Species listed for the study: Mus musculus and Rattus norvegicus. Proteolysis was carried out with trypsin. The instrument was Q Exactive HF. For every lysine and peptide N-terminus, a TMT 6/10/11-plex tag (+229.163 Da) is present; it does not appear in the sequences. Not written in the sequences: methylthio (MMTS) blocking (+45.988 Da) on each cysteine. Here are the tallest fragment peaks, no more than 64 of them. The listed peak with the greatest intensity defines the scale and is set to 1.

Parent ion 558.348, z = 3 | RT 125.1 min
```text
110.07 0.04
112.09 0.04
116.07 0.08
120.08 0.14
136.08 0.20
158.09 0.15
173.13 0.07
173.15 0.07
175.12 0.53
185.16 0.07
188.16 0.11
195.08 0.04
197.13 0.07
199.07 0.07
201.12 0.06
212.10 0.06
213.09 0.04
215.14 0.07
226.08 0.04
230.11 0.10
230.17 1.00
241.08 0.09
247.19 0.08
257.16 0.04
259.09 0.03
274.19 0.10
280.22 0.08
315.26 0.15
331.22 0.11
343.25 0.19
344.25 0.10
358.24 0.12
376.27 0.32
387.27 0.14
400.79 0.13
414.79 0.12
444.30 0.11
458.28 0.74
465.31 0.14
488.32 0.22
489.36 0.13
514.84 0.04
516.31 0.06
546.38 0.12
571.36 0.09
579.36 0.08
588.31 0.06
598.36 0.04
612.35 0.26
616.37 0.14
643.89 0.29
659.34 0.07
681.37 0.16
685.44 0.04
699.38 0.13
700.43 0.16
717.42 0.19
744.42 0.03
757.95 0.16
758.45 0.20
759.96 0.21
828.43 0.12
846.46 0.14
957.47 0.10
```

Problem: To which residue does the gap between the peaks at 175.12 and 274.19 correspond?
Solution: Difference 99.07, in line with valine (V) (residue mass 99.07).

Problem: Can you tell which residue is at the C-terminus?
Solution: Arginine, i.e. R.

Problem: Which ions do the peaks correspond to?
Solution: 175.12 y1 +R; 274.19 y2 +V; 387.27 y3 +L; 516.31 y4 +E; 744.42 y6 +VE; 358.24 b2++ +KQ; 414.79 b3++ +I; 465.31 b4++ +T; 514.84 b5++ +V; 579.36 b6++ +E; 643.89 b7++ +E; 700.43 b8++ +L; 158.09 y1-NH3; 257.16 y2-NH3; 112.09 imm(R-NH3); 230.17 intact tag

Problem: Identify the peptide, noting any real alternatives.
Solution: KQITVEELVR [99%]
Further peaks fit a co-eluting peptide: LDPGSEETQTLVR (3+), giving 458.28 b2; 488.32 y4; 612.35 b4; 616.37 y5; 699.38 b5; 717.42 y6; 828.43 b6; 846.46 y7